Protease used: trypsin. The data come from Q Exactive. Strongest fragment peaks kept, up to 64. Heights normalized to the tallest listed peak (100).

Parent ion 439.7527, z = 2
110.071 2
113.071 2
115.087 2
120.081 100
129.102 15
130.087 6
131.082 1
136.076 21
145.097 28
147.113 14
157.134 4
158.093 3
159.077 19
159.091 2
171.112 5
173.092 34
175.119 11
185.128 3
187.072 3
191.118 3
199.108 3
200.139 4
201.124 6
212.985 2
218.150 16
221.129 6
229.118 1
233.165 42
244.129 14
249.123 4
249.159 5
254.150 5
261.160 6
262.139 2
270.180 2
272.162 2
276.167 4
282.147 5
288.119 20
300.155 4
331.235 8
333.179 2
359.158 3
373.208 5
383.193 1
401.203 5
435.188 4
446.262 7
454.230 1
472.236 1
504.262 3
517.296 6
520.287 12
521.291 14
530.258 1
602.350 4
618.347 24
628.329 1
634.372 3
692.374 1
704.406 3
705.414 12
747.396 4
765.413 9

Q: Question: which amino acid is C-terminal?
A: Lysine, written K.

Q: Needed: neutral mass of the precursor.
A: It is 877.491 Da, since (m/z − 1.00728) × 2 gives that value.

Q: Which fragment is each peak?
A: {"y1 +K": 147.113, "y2 +A": 218.150, "y3 +I": 331.235, "y4 +D": 446.262, "y5 +A": 517.296, "y6 +T": 618.347, "y7 +F": 765.413, "b2 +LF": 261.160, "y1-H2O": 129.102, "y1-NH3": 130.087, "y2-H2O": 200.139, "y2-NH3": 201.124, "y7-H2O": 747.396, "b5-H2O": 530.258, "a2": 233.165, "int(TA-CO)": 145.097, "int(IA-CO)": 157.134, "int(AD-CO)": 159.077, "int(TA)": 173.092, "int(IA)": 185.128, "int(AD)": 187.072, "int(FT-CO)": 221.129, "int(DI)": 229.118, "int(FT)": 249.123, "int(TAD)": 288.119, "int(ADI)": 300.155, "int(TADI)": 401.203, "int(FTAD)": 435.188, "F immonium": 120.081}

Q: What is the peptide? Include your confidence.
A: {"LFTADIAK": "99%"}

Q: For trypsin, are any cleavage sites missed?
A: None.

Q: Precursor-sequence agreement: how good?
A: By calculation the m/z is 439.7527, which means an error of -0.1 ppm.

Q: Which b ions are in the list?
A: b2.

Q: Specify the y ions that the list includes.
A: y1, y2, y3, y4, y5, y6 and y7.